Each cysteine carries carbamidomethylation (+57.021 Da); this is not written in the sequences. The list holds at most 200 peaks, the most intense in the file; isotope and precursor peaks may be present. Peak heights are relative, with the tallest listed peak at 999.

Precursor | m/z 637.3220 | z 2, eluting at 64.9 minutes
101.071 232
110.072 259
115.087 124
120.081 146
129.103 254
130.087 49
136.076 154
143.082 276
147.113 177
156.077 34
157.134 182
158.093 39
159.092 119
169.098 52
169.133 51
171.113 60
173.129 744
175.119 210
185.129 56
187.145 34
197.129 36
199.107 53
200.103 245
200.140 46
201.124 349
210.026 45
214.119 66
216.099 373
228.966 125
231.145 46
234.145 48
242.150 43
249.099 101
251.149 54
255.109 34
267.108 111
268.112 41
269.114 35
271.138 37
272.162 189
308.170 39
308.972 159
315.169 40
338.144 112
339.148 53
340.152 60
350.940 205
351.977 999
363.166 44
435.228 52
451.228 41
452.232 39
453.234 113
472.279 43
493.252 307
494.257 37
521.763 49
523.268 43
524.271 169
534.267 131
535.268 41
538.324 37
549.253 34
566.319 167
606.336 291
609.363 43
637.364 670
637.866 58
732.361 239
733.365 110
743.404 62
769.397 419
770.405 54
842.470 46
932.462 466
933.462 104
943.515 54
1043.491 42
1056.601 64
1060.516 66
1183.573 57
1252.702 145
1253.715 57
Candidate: AAAQYYLGNFR
P(correct): 99%
Chemical formula: C59H84N16O16; Precursor error: +3.4 ppm; Intensity explained: 27%; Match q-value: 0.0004; Protein match: Tetratricopeptide repeat protein 4 (TTC4, O95801); Residues: 124-134; Protein's organism: Homo sapiens; Neutral mass: 1272.629 Da; Residues whose order the peaks leave open: G8-F10
Matched peaks:
y1	175.119
y4	493.252
y5	606.336
y6	769.397
y7	932.462
y8	1060.516
b2	143.082
b3	214.119
y1-NH3	158.093
y8-NH3	1043.491
a2	115.087
int AAQ	271.138
int AQY	363.166
imm. Q	101.071
imm. F	120.081
imm. Y	136.076
y4 13C	494.257
y6 13C	770.405
y7 13C	933.462

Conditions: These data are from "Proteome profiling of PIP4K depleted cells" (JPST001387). This sample is of Homo sapiens origin. Experimental condition: strain: U2OS; material: cells. The sample was digested using trypsin. Instrument: Q Exactive.